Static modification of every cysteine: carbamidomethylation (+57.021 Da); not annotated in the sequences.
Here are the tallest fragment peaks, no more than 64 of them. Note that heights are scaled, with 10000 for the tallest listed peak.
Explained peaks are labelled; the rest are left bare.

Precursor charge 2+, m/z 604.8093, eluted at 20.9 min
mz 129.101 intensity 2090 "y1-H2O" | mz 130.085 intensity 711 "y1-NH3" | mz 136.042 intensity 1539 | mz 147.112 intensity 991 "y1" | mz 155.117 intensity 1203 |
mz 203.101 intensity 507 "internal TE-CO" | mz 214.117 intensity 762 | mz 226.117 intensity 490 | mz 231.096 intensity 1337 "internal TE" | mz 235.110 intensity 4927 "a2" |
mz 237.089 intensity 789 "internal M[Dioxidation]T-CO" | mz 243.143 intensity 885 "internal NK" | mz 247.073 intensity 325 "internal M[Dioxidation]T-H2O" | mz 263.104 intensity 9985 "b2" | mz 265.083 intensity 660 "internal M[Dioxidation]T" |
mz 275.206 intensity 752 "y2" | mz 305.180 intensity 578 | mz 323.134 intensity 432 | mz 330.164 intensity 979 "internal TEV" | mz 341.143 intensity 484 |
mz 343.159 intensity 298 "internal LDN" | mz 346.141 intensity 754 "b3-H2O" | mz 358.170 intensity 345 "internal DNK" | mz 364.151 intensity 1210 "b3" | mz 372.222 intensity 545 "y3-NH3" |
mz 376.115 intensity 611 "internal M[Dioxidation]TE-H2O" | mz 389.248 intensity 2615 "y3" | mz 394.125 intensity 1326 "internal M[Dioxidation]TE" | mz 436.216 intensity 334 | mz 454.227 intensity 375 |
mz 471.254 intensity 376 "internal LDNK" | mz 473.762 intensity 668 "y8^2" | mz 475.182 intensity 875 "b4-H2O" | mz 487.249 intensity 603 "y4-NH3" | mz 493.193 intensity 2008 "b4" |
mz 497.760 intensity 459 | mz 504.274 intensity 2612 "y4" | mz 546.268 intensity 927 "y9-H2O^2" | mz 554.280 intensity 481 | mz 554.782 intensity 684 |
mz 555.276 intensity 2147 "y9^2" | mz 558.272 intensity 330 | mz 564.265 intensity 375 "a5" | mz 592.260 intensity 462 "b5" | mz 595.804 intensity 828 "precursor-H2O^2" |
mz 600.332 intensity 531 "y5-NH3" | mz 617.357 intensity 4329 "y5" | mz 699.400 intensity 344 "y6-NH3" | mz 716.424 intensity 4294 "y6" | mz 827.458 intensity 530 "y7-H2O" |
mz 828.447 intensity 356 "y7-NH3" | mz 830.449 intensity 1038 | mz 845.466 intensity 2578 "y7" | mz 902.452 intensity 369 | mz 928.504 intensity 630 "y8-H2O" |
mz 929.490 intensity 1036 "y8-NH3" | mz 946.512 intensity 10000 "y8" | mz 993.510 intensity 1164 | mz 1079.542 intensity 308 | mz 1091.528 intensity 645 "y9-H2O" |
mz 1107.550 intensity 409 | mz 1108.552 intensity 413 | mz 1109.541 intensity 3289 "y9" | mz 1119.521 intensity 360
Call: VM[Dioxidation]TEVLDNKK
Posterior probability: 0.90
Close rivals: none found
Modifications: dioxidation on M2
Formula: C50H89N13O19S
Calculated monoisotopic mass: 1207.6118 Da
Error: -6.4 ppm
Explained intensity: 86%
Taxon: Flavobacterium johnsoniae
Neutral mass: 1207.604 Da
Order not shown by the fragments: none

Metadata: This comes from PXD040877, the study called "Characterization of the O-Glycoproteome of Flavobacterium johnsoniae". The sample comes from Flavobacterium johnsoniae UW101. Proteins were digested with trypsin. The instrument used was Orbitrap Fusion Lumos.